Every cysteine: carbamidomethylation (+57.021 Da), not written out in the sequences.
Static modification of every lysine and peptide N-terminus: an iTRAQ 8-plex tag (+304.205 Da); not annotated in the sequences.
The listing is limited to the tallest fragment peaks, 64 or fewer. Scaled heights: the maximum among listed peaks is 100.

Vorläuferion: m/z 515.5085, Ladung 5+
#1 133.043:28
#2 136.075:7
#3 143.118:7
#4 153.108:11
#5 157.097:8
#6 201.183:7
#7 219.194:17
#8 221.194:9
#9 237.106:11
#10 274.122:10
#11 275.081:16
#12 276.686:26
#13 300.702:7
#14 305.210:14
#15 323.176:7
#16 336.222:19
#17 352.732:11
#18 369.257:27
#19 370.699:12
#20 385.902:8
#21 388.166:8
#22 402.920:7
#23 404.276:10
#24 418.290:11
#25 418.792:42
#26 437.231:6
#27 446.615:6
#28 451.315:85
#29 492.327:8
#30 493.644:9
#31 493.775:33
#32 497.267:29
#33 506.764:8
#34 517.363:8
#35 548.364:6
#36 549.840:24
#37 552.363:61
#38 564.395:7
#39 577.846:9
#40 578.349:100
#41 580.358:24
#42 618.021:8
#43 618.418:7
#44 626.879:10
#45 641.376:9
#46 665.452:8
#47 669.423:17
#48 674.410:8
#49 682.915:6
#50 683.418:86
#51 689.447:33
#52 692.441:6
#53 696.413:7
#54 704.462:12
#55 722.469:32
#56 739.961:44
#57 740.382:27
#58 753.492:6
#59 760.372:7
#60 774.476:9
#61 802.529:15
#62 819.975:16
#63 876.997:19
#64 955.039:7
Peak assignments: 451.315 = y1, 552.363 = y2, 276.686 = y2^2+, 665.452 = y3, 722.469 = y4, 369.257 = b1^2+, 418.792 = b2^2+, 492.327 = b3^2+, 549.840 = b4^2+, 578.349 = b5^2+, 626.879 = b6^2+, 683.418 = b7^2+, 739.961 = b8^2+, 819.975 = b9^2+, 876.997 = b10^2+, 955.039 = b12^2+, 704.462 = y4-H2O, 352.732 = y4-H2O^2+, 674.410 = b7-H2O^2+, 157.097 = internal VG, 274.122 = internal IC, 275.081 = internal CN, 388.166 = internal ICN, 133.043 = immonium C(cam), 305.210 = intact tag
Suggested sequence: KVFDGPIICNVGLTK
Match confidence: high
Formula: C96[13C]21H197N28[15N]3O30S
Calculated monoisotopic mass: 2572.5179 Da
Precursor mass error: -4.6 ppm
Matched intensity: 61%
Cleavages seen: 14 of 14
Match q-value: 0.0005
Neutral mass: 2572.506 Da
Order not shown by the fragments: none

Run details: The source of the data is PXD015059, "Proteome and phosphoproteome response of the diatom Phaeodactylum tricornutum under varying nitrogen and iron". The sample was obtained from Phaeodactylum tricornutum. Experimental condition: material: cells. Protease used: trypsin. The experiment used LTQ Orbitrap Velos as its mass spectrometer.